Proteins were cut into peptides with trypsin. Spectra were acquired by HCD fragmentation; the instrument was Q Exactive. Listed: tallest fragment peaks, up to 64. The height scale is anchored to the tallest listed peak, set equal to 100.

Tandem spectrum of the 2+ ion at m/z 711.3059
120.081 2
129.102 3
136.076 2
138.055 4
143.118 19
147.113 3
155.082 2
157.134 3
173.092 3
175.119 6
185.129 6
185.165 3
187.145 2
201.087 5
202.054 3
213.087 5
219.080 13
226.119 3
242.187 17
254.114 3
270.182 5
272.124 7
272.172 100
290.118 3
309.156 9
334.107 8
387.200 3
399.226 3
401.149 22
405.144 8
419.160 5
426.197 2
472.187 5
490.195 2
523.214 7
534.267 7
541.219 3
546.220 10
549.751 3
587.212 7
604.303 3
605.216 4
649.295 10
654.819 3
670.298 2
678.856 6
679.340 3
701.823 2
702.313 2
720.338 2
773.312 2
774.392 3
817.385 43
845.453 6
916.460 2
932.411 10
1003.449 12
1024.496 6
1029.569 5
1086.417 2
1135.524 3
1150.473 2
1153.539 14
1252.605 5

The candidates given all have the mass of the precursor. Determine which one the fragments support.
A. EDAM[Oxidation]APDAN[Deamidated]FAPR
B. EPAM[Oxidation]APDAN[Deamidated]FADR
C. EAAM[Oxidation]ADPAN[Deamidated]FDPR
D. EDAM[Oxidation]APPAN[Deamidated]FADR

(C)

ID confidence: 99%
Explained peaks: y2 = 272.17; y7 = 817.39; b4-H2O = 401.15; int(AM[Oxidation]) = 219.08; y9 = 1003.45; y8 = 932.41; int(PAN[Deamidated]FD) = 546.22; y5 = 649.30; int(M[Oxidation]AD) = 334.11; int(AM[Oxidation]AD) = 405.14; b3 = 272.12; b6-H2O = 587.21; y4 = 534.27; y1 = 175.12; b5-H2O = 472.19; b2 = 201.09; b4 = 419.16; int(DP) = 213.09; b3-H2O = 254.11; int(AAM[Oxidation]) = 290.12; a2 = 173.09; y3 = 387.20; b5-CH4SO = 426.20; Imm-F = 120.08; y6 = 720.34; b5 = 490.20; b8 = 773.31